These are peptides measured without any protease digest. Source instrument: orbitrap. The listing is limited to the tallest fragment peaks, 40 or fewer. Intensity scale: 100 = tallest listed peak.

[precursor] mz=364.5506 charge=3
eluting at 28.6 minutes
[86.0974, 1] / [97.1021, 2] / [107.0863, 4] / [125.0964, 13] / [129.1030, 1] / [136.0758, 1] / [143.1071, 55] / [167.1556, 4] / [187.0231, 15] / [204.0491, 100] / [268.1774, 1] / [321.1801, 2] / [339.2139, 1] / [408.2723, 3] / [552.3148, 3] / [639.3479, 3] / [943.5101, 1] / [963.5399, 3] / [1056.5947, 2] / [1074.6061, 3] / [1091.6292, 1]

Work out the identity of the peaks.
y4 at 552.3148; y5 +S at 639.3479; y8 +RAP at 963.5399; b2^2 +KR at 143.1071; b2-17 at 268.1774; b3-17 at 339.2139; b8-17 at 943.5101; p at 1091.6292; L/I immonium at 86.0974; Y immonium at 136.0758

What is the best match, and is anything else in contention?
KRAPSYRTL
Match confidence: high

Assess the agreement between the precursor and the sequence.
+4.8 ppm, based on a calculated m/z of 364.5489.

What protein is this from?
DENN domain-containing protein 2B (DENND2B, P78524), residues 676 to 684.